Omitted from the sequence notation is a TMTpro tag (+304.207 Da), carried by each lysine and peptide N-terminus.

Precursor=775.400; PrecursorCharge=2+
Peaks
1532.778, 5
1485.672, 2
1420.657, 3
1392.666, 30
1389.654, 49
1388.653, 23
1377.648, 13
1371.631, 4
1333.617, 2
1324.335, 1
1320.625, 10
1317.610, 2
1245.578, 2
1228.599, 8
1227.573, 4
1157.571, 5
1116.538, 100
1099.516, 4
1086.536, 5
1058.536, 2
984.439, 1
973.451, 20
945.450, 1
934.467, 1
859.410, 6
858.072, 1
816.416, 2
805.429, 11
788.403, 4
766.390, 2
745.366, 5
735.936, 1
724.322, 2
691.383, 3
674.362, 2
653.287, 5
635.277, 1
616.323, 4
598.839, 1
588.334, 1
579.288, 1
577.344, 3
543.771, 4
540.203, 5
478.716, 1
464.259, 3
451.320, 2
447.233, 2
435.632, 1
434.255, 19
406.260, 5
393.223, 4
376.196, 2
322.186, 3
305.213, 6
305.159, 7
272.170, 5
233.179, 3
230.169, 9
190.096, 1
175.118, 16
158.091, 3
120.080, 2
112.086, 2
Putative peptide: EE[-18.0106]AENNLAAFR, probability 0.85
Formula: C61[13C]7H105N17[15N]2O22 | Theoretical neutral mass: 1548.7857 Da | Cleavages seen: 9 of 10 | Taxon: Mus musculus | Precursor neutral mass: 1548.785 Da
Fragment matches:
112.086  immonium R-NH3
120.080  immonium F
158.091  y1-NH3
175.118  y1
305.159  y2-NH3
305.213  whole tag
322.186  y2
376.196  y3-NH3
393.223  y3
406.260  a1
434.255  b1
447.233  y4-NH3
464.259  y4
577.344  y5
588.334  a3
616.323  b3
674.362  y6-NH3
691.383  y6
745.366  b4
766.390  precursor-H2O++
788.403  y7-NH3
805.429  y7
859.410  b5
934.467  y8
945.450  a6
973.451  b6
1058.536  a7
1086.536  b7
1099.516  y10-NH3
1116.538  y10
1157.571  b8
1228.599  b9

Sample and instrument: The sample analysed here came from Mus musculus. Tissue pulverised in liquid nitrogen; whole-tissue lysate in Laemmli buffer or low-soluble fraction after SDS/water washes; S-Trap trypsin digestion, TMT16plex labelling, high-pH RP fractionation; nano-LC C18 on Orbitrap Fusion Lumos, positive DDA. Experimental condition: strain: C57BL/6J; genotype: wild type; mixed in run: ages 6, 15, 24 and 30 months. Enzyme used for proteolysis: trypsin. Spectrometer: Orbitrap Fusion Lumos.